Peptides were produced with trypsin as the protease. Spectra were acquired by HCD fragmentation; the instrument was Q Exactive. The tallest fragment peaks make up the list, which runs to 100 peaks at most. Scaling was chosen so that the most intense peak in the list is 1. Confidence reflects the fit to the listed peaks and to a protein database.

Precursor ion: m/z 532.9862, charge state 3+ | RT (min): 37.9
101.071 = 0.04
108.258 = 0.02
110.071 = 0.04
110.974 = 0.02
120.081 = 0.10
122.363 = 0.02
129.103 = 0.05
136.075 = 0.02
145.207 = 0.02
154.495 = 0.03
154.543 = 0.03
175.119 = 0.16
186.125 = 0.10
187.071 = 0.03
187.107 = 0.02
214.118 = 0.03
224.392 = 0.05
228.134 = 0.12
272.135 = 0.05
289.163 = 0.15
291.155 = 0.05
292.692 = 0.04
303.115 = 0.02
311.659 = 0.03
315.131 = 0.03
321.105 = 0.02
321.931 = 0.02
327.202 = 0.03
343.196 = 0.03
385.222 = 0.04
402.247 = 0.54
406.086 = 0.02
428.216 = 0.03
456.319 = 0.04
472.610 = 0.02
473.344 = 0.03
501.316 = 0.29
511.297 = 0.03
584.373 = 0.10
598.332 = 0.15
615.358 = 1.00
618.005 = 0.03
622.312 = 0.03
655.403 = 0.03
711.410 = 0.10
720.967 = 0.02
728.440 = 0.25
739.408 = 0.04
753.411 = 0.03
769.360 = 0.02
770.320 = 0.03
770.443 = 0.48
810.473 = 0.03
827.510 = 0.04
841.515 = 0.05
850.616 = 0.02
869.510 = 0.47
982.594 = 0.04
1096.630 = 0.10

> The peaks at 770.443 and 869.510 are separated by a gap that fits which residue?
The step is 99.067; valine (V) has residue mass 99.068 and matches it.

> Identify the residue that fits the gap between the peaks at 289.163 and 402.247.
The gap is 113.084, which matches leucine or isoleucine (L/I), residue mass 113.084.

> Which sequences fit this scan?
KLTLQADVLNVLNR
Confidence: 99%

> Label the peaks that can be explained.
615.36: y5
402.25: y3
770.44: b7
869.51: b8
501.32: y4
728.44: y6
175.12: y1
598.33: y5-NH3
289.16: y2
228.13: internal LN
584.37: b5
1096.63: b10
186.13: internal NV-CO
711.41: y6-NH3
272.14: y2-NH3
841.52: a8
292.69: b5++
385.22: y3-NH3
982.59: b9
827.51: y7
456.32: b4
101.07: imm Q
753.41: b7-NH3
315.13: internal QAD
214.12: internal NV
343.20: internal TLQ
187.07: internal AD
327.20: internal VLN
428.22: internal LQAD